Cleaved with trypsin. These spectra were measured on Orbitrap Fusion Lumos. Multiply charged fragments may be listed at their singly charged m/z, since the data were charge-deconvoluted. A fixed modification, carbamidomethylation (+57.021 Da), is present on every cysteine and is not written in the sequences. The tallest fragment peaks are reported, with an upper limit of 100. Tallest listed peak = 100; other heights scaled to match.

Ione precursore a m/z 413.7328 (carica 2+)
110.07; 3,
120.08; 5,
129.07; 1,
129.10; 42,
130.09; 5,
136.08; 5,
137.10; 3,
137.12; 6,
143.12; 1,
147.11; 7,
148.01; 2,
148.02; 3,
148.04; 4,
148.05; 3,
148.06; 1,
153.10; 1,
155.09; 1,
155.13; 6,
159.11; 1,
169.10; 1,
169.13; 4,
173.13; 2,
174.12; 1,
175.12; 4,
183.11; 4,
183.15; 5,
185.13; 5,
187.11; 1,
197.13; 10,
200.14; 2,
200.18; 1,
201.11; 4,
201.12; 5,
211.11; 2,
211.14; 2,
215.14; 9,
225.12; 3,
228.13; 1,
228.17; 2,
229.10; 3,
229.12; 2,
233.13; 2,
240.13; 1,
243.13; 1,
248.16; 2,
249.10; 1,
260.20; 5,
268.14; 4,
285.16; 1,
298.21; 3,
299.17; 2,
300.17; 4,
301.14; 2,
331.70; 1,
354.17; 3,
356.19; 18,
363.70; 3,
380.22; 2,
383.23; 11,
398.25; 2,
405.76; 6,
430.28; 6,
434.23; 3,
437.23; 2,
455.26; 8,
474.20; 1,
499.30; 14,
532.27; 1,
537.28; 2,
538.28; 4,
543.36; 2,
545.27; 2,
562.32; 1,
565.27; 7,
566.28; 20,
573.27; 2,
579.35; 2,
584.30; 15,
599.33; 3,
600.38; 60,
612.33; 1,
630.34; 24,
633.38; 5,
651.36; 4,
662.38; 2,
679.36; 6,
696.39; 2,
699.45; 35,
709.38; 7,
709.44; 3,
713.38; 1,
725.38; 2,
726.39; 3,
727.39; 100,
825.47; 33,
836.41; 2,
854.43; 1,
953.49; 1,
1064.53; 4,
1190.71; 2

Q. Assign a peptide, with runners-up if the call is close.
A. VPMTSGVK(+8) (almost certain, 99%)

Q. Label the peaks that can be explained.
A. 155.13 = y1, 398.25 = y4, 499.30 = y5, 630.34 = y6, 727.39 = y7, 197.13 = b2, 573.27 = b6, 137.12 = y1-18, 612.33 = y6-18, 709.38 = y7-18, 169.13 = a2, 545.27 = a6, 474.20 = internal-PMTSG

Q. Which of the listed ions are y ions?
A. y1, y4, y5, y6 and y7.

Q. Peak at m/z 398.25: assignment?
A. mz=398.25; ion=y4; description=the last 4 residues (SGVK), charge 1+